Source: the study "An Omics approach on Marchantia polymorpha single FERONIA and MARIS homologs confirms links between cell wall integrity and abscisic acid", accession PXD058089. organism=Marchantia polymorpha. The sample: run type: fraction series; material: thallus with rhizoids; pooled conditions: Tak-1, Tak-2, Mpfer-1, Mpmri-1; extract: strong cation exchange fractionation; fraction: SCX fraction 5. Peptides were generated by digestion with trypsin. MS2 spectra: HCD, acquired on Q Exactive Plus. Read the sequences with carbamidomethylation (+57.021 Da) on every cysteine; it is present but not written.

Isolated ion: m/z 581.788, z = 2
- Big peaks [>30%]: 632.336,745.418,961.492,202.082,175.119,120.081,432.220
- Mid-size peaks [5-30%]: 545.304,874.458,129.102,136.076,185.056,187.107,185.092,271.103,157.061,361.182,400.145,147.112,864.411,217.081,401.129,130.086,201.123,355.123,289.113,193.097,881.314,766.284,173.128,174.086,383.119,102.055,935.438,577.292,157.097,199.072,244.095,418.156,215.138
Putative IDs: {"SNSELSLAADR": "very high"}
PTMs: none
Formula: C46H79N15O20
Explained intensity: 69%
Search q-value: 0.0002
Stretches of unproven order: S1-N2, A9-D10
Identified fragments: {"y1": 175.119, "y3": 361.182, "y4": 432.220, "y5": 545.304, "y6": 632.336, "y7": 745.418, "y8": 874.458, "y9": 961.492, "b2": 202.082, "b3": 289.113, "b4": 418.156, "b2-NH3": 185.056, "b3-H2O": 271.103, "b4-H2O": 400.145, "b4-NH3": 401.129, "a2": 174.086, "int. LS-CO": 173.128, "int. SE-H2O": 199.072, "int. LS": 201.123, "int. SE": 217.081, "immonium E": 102.055}